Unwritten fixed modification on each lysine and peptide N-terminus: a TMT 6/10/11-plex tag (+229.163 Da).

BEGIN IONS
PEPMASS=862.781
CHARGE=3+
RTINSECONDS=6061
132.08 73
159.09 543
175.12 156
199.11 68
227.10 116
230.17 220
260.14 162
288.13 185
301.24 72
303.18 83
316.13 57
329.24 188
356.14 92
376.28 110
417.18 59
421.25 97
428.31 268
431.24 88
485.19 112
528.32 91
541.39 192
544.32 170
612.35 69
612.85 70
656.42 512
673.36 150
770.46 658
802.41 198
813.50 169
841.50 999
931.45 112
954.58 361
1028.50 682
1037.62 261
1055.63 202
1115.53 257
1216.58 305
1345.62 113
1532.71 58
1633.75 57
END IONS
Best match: VVLDNAITWETSPEEELQQR, probability 99%
PTMs: only the fixed ones
Molecular formula: C110[13C]4H181N28[15N]O39
Share of listed intensity explained: 93%
Backbone bonds with an ion: 19 of 19
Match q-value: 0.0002
Source protein: LP02760p (Syx8, Q6NP24)
Taxon: Drosophila melanogaster
Residues whose order the peaks leave open: none
Peak assignments: y1 at 175.12, y2 at 303.18, y3 at 431.24, y4 at 544.32, y5 at 673.36, y6 at 802.41, y7 at 931.45, y8 at 1028.50, y9 at 1115.53, y10 at 1216.58, y11 at 1345.62, b1 at 329.24, b2 at 428.31, b3 at 541.39, b4 at 656.42, b5 at 770.46, b6 at 841.50, b7 at 954.58, b8 at 1055.63, b8-H2O at 1037.62, a1 at 301.24, a6 at 813.50, internal-PE-CO at 199.11, internal-PE at 227.10, internal-TW-CO at 260.14, internal-TW at 288.13, internal-WE at 316.13, internal-PEE at 356.14, internal-TWE at 417.18, internal-PEEE at 485.19, imm W at 159.09, tag ion at 230.17

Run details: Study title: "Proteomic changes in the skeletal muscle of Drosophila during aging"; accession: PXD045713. Organism: Drosophila melanogaster. Recorded for this sample: run type: fraction series; strain: w1118; material: thorax (skeletal muscle), male; mixed conditions: age 1 week and 8 weeks; fraction: 14. Digestion enzyme: trypsin. The measurements used Orbitrap Fusion as the mass spectrometer and HCD for fragmentation.